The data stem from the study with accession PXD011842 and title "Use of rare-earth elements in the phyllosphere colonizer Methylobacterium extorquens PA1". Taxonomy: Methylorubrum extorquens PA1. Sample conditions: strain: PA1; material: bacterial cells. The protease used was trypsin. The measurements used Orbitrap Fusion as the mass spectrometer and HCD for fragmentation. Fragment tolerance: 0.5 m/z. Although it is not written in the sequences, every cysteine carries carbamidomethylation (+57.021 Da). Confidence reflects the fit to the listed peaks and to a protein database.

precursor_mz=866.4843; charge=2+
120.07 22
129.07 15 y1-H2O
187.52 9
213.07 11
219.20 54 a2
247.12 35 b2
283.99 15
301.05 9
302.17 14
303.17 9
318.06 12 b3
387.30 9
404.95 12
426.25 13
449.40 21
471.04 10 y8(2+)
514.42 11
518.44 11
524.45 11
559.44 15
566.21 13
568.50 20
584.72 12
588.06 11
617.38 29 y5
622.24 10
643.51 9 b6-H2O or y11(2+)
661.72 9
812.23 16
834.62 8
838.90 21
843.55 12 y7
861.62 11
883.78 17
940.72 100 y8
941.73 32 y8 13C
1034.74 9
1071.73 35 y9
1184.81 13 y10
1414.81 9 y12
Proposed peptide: FVAETLMPLILDLEK (prob. 99%)
PTMs: none; Monoisotopic mass: 1730.9528 Da; Precursor mass error: +0.7 ppm; Matched intensity: 51%; Backbone bonds with an ion: 7 of 14; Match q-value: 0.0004; From protein: Tryptophan synthase beta chain (trpB, B7L1H4); Residues: 27-41; Organism: Methylorubrum extorquens; Measured neutral mass: 1730.954 Da; Order not fixed by the main ion series: F1-V2, E4-T5, L11-K15